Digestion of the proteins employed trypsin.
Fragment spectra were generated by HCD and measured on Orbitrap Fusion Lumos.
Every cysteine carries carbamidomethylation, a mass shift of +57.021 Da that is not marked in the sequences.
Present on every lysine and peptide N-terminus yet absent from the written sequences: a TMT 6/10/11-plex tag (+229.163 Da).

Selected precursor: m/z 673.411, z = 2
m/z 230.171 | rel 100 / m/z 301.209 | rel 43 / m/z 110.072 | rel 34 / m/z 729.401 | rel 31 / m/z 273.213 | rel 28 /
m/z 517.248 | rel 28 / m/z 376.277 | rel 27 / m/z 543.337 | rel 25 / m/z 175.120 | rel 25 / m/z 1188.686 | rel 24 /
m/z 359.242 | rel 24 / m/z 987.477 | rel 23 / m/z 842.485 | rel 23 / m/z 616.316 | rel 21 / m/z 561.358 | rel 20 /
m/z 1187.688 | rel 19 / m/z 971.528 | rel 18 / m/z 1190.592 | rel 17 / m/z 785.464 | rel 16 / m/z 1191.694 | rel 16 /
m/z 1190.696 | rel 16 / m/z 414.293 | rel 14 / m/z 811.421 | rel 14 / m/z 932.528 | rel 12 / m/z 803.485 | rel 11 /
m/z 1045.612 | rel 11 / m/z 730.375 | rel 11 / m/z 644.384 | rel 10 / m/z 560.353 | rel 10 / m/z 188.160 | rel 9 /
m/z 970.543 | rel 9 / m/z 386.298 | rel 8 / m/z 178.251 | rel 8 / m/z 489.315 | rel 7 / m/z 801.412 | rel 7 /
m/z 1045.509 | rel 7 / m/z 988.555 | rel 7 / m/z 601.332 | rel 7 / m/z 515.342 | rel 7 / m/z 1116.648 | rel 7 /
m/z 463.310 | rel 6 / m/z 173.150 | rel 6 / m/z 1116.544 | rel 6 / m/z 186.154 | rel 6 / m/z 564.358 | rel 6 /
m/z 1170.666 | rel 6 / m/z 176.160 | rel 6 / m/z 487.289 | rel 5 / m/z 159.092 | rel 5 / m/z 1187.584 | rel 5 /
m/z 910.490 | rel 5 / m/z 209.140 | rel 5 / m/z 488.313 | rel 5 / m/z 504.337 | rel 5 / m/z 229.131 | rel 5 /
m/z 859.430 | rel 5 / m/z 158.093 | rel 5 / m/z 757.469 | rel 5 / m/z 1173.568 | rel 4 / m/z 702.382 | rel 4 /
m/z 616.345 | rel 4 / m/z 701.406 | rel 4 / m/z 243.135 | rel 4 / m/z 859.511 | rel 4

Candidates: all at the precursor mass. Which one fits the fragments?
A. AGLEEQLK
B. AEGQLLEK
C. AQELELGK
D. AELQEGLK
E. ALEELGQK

The answer is E. Series b and y, matched ions: 5 for A, 4 for B, 4 for C, 6 for D and 12 for E.

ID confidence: 98%
Peak identities: [(230.171, "tag ion"), (273.213, "a1"), (301.209, "b1"), (376.277, "y1"), (386.298, "a2"), (414.293, "b2"), (504.337, "y2"), (515.342, "a3"), (543.337, "b3"), (561.358, "y3"), (757.469, "a5"), (785.464, "b5"), (803.485, "y5"), (842.485, "b6"), (932.528, "y6"), (970.543, "b7"), (1045.612, "y7")]
Probable second peptide in the scan: DGDVLLEHVSCTSK (3+, m/z 673.36): y2 463.310, b3 517.248, y3 564.358, b4 616.316, b5 729.401, y5 811.421, y6 910.490, b7 971.528